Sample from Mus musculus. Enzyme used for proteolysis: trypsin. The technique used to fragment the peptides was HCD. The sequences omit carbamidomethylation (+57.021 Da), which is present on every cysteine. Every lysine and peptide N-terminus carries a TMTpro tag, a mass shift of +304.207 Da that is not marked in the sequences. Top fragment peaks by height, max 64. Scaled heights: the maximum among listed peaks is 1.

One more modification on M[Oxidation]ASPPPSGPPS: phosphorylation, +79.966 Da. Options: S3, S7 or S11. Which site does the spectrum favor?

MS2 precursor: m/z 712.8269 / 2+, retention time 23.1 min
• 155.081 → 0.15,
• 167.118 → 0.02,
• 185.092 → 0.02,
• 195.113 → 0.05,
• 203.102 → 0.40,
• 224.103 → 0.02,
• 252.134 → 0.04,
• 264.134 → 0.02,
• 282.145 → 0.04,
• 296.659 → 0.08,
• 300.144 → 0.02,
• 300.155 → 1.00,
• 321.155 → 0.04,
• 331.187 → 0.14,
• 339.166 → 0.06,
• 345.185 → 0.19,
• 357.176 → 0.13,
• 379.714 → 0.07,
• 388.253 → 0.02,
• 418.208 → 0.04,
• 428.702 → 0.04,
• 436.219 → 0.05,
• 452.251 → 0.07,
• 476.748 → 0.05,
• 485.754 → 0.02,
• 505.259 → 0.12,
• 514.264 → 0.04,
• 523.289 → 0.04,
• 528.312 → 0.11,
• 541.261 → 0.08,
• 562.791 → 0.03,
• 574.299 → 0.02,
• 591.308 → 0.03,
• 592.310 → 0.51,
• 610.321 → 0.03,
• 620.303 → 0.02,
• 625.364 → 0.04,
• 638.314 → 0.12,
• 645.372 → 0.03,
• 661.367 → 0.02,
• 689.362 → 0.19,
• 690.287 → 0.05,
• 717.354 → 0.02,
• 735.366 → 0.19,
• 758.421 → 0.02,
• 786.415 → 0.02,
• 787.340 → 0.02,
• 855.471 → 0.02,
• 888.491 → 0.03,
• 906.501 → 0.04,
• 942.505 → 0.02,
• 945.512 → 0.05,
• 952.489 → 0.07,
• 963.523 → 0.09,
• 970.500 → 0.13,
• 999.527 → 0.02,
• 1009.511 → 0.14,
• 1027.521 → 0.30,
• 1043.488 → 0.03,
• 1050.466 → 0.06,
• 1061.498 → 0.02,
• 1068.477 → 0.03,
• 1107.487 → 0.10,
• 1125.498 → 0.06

It is on S3, making the peptide M[Oxidation]AS[Phospho]PPPSGPPS. Take y6 at 541.261, y7 at 638.314 and y8 at 735.366: this evidence fits S3 and not S7. The ions y2 at 203.102, y3 at 300.155 and y8 at 735.366 fit S3 and not S11.

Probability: 99%
Peaks accounted for:
203.102	y2
300.155	y3
357.176	y4
541.261	y6
638.314	y7
735.366	y8
452.251	b1
523.289	b2
690.287	b3
787.340	b4
1068.477	b7
1125.498	b8
185.092	y2-H2O
282.145	y3-H2O
339.166	y4-H2O
620.303	y7-H2O
717.354	y8-H2O
592.310	b3-H3PO4
689.362	b4-H3PO4
786.415	b5-H3PO4
970.500	b7-H3PO4
1050.466	b7-H2O
1027.521	b8-H3PO4
1061.498	b8-CH4SO
1107.487	b8-H2O
155.081	GP internal
167.118	PP-CO internal
195.113	PP internal
252.134	GPP internal
436.219	PPPSG internal